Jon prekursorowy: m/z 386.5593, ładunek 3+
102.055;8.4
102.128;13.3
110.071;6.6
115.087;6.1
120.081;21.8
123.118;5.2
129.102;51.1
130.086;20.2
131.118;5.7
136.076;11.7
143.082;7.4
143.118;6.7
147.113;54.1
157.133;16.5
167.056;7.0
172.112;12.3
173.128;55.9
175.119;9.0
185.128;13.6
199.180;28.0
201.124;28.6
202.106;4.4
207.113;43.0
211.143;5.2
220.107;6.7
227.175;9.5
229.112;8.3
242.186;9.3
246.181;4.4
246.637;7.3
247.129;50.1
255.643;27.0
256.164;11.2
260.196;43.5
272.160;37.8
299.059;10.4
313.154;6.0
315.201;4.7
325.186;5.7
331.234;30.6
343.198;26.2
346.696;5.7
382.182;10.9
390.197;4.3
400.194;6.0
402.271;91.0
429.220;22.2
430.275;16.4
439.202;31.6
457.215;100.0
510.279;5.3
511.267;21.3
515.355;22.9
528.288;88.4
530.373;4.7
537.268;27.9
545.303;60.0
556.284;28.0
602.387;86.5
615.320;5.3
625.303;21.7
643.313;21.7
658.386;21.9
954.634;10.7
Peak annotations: y1 (147.113) | y2 (260.196) | y3 (331.234) | y4 (402.271) | y5 (515.355) | y6 (602.387) | b3 (400.194) | b4 (457.215) | b4++ (229.112) | b5 (556.284) | b6 (643.313) | y1-H2O (129.102) | y1-NH3 (130.086) | y2-H2O (242.186) | b3-H2O (382.182) | b4-H2O (439.202) | b4-H2O++ (220.107) | b6-H2O (625.303) | b6-H2O++ (313.154) | a1 (102.055) | a4 (429.220) | a5 (528.288) | a6 (615.320) | internal-AA-CO (115.087) | internal-AA (143.082) | internal-LA-CO (157.133) | internal-SL-CO (173.128) | internal-LA (185.128) | internal-SL (201.124) | internal-LAA (256.164) | internal-SLA (272.160) | internal-SLAA (343.198)
Possible identities:
- ERNGVSLAALK | 99%
Chemical formula: C49H88N16O16 | Calculated mass: 1156.6564 Da | Explained intensity: 67% | Precursor neutral mass: 1156.656 Da

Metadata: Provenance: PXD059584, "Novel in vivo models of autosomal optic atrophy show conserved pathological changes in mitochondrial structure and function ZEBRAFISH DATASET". This one is from Danio rerio. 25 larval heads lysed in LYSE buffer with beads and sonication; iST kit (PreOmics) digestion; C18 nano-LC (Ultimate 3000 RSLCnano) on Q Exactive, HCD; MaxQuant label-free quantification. Sample details: material: larval heads. Enzyme: trypsin. Note that the instrument was Q Exactive. These are deconvoluted peaks, so an ion of higher charge, the precursor included, can appear at its 1+ m/z.